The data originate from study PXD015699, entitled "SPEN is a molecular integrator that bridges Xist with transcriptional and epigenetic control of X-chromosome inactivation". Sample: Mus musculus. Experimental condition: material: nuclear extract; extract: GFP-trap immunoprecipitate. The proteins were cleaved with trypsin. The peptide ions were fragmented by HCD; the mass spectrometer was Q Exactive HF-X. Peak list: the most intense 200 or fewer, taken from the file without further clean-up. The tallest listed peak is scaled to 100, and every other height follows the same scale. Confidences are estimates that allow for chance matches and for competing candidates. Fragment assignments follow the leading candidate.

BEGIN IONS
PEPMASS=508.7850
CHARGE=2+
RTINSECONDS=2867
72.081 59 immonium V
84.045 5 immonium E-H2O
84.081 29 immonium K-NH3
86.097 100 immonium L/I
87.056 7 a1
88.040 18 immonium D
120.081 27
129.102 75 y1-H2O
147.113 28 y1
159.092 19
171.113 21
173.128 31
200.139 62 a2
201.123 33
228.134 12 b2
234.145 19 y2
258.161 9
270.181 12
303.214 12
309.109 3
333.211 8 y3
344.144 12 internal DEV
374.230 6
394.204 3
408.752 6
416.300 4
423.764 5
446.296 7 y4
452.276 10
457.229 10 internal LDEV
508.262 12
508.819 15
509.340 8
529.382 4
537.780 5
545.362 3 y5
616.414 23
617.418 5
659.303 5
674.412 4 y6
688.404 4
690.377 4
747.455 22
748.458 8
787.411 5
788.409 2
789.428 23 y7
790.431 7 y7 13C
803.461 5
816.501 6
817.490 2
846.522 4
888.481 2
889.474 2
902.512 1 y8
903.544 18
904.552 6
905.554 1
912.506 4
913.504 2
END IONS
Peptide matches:
1. NLDEVLVSK	confident
Theoretical neutral mass: 1015.5550 Da
Precursor mass error: +0.5 ppm
Intensity explained: 57%
Bonds covered: 8 of 8
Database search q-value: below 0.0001
Measured neutral mass: 1015.555 Da
Probable co-eluting peptide: IGVMSLIRK [z=2] - b2 171.113, b3 270.181, y2 303.214, y3 416.300, y4 529.382, y5 616.414, y6 747.455, y7 846.522, y8 903.544